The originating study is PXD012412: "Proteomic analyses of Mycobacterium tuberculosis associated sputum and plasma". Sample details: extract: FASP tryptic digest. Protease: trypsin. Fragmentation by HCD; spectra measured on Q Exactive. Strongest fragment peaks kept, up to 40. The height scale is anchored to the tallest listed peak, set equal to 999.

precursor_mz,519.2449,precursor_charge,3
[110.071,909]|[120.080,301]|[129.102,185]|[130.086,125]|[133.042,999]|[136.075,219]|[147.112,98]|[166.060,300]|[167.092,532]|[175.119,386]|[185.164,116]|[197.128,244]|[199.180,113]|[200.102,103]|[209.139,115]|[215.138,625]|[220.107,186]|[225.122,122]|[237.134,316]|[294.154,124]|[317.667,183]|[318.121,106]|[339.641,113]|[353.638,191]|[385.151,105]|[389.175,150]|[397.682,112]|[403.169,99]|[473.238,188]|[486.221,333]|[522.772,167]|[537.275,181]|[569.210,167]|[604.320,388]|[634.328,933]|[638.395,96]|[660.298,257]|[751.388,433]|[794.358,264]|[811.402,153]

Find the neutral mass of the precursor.
With 1.00728 as the proton mass, (m/z − 1.00728) × 3 = 1554.713 Da.

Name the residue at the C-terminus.
R, that is, arginine.

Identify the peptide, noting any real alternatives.
VHC[Carbamidomethyl]DVH[Carbamidomethyl]FGLVC[Carbamidomethyl]R, probability 90%

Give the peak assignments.
175.12 y1 | 604.32 y5 | 751.39 y6 | 473.24 y7++ | 522.77 y8++ | 660.30 y10++ | 486.22 y11+++ | 237.13 b2 | 403.17 b6++ | 318.12 y2-NH3 | 294.15 y5-NH3++ | 209.14 a2 | 569.21 C[Carbamidomethyl]DVH[Carbamidomethyl] internal | 110.07 imm(H) | 120.08 imm(F) | 133.04 imm(C(cam))